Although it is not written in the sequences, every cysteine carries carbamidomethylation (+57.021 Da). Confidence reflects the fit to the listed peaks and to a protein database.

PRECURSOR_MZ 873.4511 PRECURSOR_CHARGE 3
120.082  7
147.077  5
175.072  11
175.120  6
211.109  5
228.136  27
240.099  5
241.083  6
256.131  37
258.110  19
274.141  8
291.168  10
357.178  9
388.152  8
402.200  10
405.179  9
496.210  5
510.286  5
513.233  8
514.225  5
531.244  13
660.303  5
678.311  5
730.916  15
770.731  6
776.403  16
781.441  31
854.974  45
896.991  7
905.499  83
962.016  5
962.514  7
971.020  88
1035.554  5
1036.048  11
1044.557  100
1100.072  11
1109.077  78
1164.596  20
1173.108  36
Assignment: SSVQEFMTFTSQLIVERSSKGTR (prob. 99%)
Share of listed intensity explained: 92%
Cleavages seen: 11 of 22
Observed mass: 2617.331 Da
Order not shown by the fragments: S11-I14, V15-T22
Fragment ions: 175.120 is y_1+ | 510.286 is y_9++ | 730.916 is y_13++ | 781.441 is y_14++ | 854.974 is y_15++ | 905.499 is y_16++ | 971.020 is y_17++ | 1044.557 is y_18++ | 1109.077 is y_19++ | 1173.108 is y_20++ | 175.072 is b_2+ | 274.141 is b_3+ | 402.200 is b_4+ | 531.244 is b_5+ | 678.311 is b_6+ | 896.991 is y_16-NH3++ | 962.016 is y_17-H2O++ | 962.514 is y_17-NH3++ | 1035.554 is y_18-H2O++ | 1036.048 is y_18-NH3++ | 1100.072 is y_19-H2O++ | 1164.596 is y_20-NH3++ | 256.131 is b_3-H2O+ | 513.233 is b_5-H2O+ | 660.303 is b_6-H2O+ | 147.077 is a_2+ | 228.136 is internal VQ | 240.099 is internal QE-H2O | 258.110 is internal QE | 357.178 is internal VQE | 405.179 is internal QEF | 120.082 is imm. F

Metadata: Source species: Homo sapiens. Enzymatic digestion was performed using trypsin. MS/MS fragmentation: HCD.